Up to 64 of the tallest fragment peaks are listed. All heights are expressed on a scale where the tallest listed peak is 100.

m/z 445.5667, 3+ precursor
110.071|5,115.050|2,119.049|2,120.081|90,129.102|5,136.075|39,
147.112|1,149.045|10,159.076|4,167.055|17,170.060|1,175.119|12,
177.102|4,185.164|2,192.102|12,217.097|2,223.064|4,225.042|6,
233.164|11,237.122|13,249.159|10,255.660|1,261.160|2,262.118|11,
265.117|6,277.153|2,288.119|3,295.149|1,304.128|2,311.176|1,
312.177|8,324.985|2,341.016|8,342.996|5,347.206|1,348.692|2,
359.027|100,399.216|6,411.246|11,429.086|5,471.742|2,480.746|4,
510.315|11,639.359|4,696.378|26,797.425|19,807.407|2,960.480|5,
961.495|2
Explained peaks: 110.071 = Imm-H, 115.050 = b2, 120.081 = Imm-F, 136.075 = Imm-Y, 159.076 = internal-TG, 175.119 = y1, 233.164 = internal-FI-CO, 237.122 = internal-YT-CO, 249.159 = internal-IY-CO, 255.660 = y4++, 261.160 = internal-FI, 262.118 = b3, 265.117 = internal-YT, 277.153 = internal-IY, 288.119 = internal-TGE, 295.149 = y2-NH3, 311.176 = y5-H2O++, 312.177 = y2, 348.692 = y6++, 399.216 = y7++, 411.246 = y3, 471.742 = y8-H2O++, 480.746 = y8++, 510.315 = y4, 639.359 = y5, 696.378 = y6, 797.425 = y7, 960.480 = y8
Match: GGFIYTGEVVHR, 99%
Mods: none
Calculated monoisotopic mass: 1333.6779 Da
Precursor error: +0.3 ppm
Share of listed intensity explained: 62%
Cleavages seen: 10 of 11
Observed mass: 1333.678 Da
Residues whose order the peaks leave open: none

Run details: Organism of origin: Homo sapiens. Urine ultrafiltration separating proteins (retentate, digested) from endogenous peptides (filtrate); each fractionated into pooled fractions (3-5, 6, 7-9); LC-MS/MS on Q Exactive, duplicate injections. Recorded for this sample: material: urine; clinical group: healthy; extract: protein fraction (ultrafiltration retentate, digested); fraction: fraction 6; method: LC-MS/MS, Q Exactive. Which fragmentation method? HCD.